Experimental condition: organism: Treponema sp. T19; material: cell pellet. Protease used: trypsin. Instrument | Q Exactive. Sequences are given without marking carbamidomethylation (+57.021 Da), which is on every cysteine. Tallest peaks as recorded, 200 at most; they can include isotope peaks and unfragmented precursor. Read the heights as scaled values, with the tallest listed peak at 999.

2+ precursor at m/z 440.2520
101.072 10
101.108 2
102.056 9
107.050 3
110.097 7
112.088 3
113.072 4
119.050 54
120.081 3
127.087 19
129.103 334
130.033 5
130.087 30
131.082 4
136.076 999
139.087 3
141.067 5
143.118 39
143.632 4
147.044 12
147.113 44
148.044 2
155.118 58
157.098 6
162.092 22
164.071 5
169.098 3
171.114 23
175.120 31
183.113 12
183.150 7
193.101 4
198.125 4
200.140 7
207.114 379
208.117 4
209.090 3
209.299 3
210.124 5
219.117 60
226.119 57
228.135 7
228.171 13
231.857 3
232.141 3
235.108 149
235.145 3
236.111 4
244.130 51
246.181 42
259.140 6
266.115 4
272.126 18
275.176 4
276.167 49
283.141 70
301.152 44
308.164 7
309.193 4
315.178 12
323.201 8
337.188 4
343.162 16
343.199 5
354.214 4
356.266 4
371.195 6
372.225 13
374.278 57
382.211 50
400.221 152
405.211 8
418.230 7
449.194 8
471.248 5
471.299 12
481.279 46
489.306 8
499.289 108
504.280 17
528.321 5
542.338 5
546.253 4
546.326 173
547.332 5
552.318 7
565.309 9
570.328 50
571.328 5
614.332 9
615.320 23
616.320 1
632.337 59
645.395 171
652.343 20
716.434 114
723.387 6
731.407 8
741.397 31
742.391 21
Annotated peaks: 147.113 = y1 +K; 246.181 = y2 +V; 374.278 = y3 +K; 489.306 = y4 +D; 546.326 = y5 +G; 645.395 = y6 +V; 323.201 = y6 2+; 716.434 = y7 +A; 235.108 = b2 +YA; 129.103 = y1-H2O; 130.087 = y1-NH3; 228.171 = y2-H2O; 356.266 = y3-H2O; 528.321 = y5-H2O; 207.114 = a2; 143.118 = internal AV-CO; 157.098 = internal VG; 171.114 = internal AV; 228.135 = internal AVG; 244.130 = internal DK; 272.126 = internal VGD; 301.152 = internal GDK; 343.162 = internal AVGD; 343.199 = internal DKV; 400.221 = internal VGDK; 101.108 = K immonium; 136.076 = Y immonium; 208.117 = a2 isotope; 236.111 = b2 isotope; 547.332 = y5 isotope
Plausible peptides:
1. YAVGDKVK - 0.99
Chemical formula: C40H66N10O12; Explained intensity: 72%; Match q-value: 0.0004; From protein: Cytidylate kinase (cmk, A0AA87NSD3)
Apparently also in the isolation window: M[Oxidation]VQVETR [z=2] - 175.120 = y1; 276.167 = y2; 405.211 = y3; 504.280 = y4; 632.337 = y5; 731.407 = y6